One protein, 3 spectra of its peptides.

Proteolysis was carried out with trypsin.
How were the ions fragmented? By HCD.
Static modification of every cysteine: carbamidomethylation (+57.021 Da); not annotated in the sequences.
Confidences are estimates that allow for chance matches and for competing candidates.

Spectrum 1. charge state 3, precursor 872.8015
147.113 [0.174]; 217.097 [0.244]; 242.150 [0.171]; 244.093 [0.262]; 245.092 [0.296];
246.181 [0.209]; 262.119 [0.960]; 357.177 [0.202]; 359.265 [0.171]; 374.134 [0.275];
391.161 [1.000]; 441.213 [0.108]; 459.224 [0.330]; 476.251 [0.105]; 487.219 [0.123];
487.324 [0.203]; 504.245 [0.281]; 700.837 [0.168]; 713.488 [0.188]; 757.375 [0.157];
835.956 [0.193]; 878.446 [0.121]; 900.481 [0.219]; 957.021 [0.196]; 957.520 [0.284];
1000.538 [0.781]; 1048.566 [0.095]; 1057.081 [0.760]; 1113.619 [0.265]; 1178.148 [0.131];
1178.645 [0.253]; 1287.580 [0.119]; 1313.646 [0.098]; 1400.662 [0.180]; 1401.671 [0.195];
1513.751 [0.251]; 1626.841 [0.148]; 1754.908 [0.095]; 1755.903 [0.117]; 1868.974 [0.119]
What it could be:
#1 FNEILSLETNEDRINDLIQLVK (confidence 99%)
Interpreted peaks:
147.113 [0.174] (y1); 217.097 [0.244] (unknown); 242.150 [0.171] (internal IQ); 244.093 [0.262] (internal NE); 245.092 [0.296] (b2-NH3);
246.181 [0.209] (y2); 262.119 [0.960] (b2); 357.177 [0.202] (internal NEI); 359.265 [0.171] (y3); 374.134 [0.275] (b3-NH3);
391.161 [1.000] (b3); 441.213 [0.108] (unknown); 459.224 [0.330] (unknown); 476.251 [0.105] (a4); 487.219 [0.123] (b4-NH3);
487.324 [0.203] (y4); 504.245 [0.281] (b4); 700.837 [0.168] (unknown); 713.488 [0.188] (y6); 757.375 [0.157] (unknown);
835.956 [0.193] (y14++); 878.446 [0.121] (unknown); 900.481 [0.219] (y15++); 957.021 [0.196] (y16++); 957.520 [0.284] (y16++ iso1);
1000.538 [0.781] (y17++); 1048.566 [0.095] (y18-NH3++); 1057.081 [0.760] (y18++); 1113.619 [0.265] (y19++); 1178.148 [0.131] (y20++);
1178.645 [0.253] (y20++ iso1); 1287.580 [0.119] (unknown); 1313.646 [0.098] (unknown); 1400.662 [0.180] (unknown); 1401.671 [0.195] (unknown);
1513.751 [0.251] (unknown); 1626.841 [0.148] (unknown); 1754.908 [0.095] (unknown); 1755.903 [0.117] (unknown); 1868.974 [0.119] (unknown)

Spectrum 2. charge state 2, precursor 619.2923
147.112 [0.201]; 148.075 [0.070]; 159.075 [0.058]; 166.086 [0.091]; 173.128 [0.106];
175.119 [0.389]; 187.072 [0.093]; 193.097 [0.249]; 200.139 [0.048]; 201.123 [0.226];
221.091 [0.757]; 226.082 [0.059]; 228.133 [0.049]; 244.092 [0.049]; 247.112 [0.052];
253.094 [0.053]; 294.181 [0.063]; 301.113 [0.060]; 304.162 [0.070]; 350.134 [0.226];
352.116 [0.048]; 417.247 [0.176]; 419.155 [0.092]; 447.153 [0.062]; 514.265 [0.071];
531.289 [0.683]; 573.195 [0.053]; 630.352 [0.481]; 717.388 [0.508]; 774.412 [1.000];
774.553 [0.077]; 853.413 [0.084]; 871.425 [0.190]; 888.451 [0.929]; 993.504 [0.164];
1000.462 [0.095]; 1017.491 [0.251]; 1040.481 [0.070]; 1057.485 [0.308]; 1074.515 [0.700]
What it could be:
#1 YGENGSVNLER (confidence 99%)
Interpreted peaks:
147.112 [0.201] (unknown); 148.075 [0.070] (unknown); 159.075 [0.058] (internal GE-CO); 166.086 [0.091] (unknown); 173.128 [0.106] (unknown);
175.119 [0.389] (y1); 187.072 [0.093] (internal GE); 193.097 [0.249] (a2); 200.139 [0.048] (internal NL-CO); 201.123 [0.226] (unknown);
221.091 [0.757] (b2); 226.082 [0.059] (internal EN-H2O); 228.133 [0.049] (internal NL); 244.092 [0.049] (internal EN); 247.112 [0.052] (unknown);
253.094 [0.053] (unknown); 294.181 [0.063] (unknown); 301.113 [0.060] (internal GEN); 304.162 [0.070] (y2); 350.134 [0.226] (b3);
352.116 [0.048] (unknown); 417.247 [0.176] (y3); 419.155 [0.092] (unknown); 447.153 [0.062] (b4-NH3); 514.265 [0.071] (y4-NH3);
531.289 [0.683] (y4); 573.195 [0.053] (unknown); 630.352 [0.481] (y5); 717.388 [0.508] (y6); 774.412 [1.000] (y7);
774.553 [0.077] (unknown); 853.413 [0.084] (unknown); 871.425 [0.190] (y8-NH3); 888.451 [0.929] (y8); 993.504 [0.164] (unknown);
1000.462 [0.095] (y9-NH3); 1017.491 [0.251] (y9); 1040.481 [0.070] (unknown); 1057.485 [0.308] (y10-NH3); 1074.515 [0.700] (y10)

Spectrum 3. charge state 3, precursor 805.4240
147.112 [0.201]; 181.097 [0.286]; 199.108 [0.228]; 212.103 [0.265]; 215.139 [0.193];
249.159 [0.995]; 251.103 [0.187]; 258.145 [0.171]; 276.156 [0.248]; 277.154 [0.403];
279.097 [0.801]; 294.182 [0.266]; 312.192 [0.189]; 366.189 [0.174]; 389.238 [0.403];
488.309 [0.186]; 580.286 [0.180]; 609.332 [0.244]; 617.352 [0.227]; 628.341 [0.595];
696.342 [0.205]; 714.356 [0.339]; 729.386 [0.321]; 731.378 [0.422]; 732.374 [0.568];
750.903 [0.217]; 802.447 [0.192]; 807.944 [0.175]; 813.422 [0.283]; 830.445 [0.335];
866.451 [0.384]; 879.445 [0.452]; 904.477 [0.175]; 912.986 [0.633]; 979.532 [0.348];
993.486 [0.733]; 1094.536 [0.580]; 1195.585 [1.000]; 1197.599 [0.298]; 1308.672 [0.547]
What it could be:
#1 YLPTIFTNGVITTNFDEVLEK (confidence 99%)
Interpreted peaks:
147.112 [0.201] (y1); 181.097 [0.286] (internal PT-H2O); 199.108 [0.228] (internal PT); 212.103 [0.265] (unknown); 215.139 [0.193] (internal TI);
249.159 [0.995] (a2); 251.103 [0.187] (unknown); 258.145 [0.171] (y2-H2O); 276.156 [0.248] (y2); 277.154 [0.403] (b2);
279.097 [0.801] (unknown); 294.182 [0.266] (internal LPT-H2O); 312.192 [0.189] (internal LPT); 366.189 [0.174] (unknown); 389.238 [0.403] (y3);
488.309 [0.186] (y4); 580.286 [0.180] (unknown); 609.332 [0.244] (unknown); 617.352 [0.227] (y5); 628.341 [0.595] (unknown);
696.342 [0.205] (unknown); 714.356 [0.339] (y6-H2O); 729.386 [0.321] (unknown); 731.378 [0.422] (unknown); 732.374 [0.568] (y6);
750.903 [0.217] (unknown); 802.447 [0.192] (unknown); 807.944 [0.175] (unknown); 813.422 [0.283] (unknown); 830.445 [0.335] (unknown);
866.451 [0.384] (unknown); 879.445 [0.452] (y7); 904.477 [0.175] (unknown); 912.986 [0.633] (unknown); 979.532 [0.348] (unknown);
993.486 [0.733] (y8); 1094.536 [0.580] (y9); 1195.585 [1.000] (y10); 1197.599 [0.298] (unknown); 1308.672 [0.547] (y11)

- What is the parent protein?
  Uncharacterized protein (Bd3697, Q6MH60, Bdellovibrio bacteriovorus).

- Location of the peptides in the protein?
  FNEILSLETNEDRINDLIQLVK (112-133), YLPTIFTNGVITTNFDEVLEK (217-237), YGENGSVNLER (288-298).

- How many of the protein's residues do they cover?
  Residue count: 54 covered of 395 total (14%).